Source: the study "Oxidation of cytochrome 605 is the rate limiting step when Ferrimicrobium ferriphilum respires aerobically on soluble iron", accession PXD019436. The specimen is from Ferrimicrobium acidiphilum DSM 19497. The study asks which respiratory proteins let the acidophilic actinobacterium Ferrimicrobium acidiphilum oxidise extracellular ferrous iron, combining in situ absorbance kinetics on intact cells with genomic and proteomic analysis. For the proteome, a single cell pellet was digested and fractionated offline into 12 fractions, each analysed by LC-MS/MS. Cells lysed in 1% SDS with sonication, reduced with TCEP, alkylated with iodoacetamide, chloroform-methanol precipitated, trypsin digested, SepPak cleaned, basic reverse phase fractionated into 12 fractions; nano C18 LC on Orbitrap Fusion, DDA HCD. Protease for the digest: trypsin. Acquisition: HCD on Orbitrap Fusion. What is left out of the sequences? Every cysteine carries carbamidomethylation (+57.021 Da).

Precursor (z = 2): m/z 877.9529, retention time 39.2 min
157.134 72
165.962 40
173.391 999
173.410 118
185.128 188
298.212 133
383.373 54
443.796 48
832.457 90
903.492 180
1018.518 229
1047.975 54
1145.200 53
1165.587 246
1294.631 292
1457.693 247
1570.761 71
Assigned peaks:
- 157.134: a2
- 185.128: b2
- 298.212: b3
- 832.457: y7
- 903.492: y8
- 1018.518: y9
- 1165.587: y10
- 1294.631: y11
- 1457.693: y12
- 1570.761: y13
Top hit: AILYEFN(+0.98)ADNLTLTR, 0.99
Theoretical neutral mass: 1753.8887 Da; Precursor mass error: +1.5 ppm; Explained intensity: 56%; Cleavages seen: 7 of 14; Protein: Uncharacterized protein (FEAC_22360, A0A0D8FUV7); Residues: 166-180; Taxon: Ferrimicrobium acidiphilum; Precursor neutral mass: 1753.891 Da; Stretches of unproven order: A1-I2, D9-R15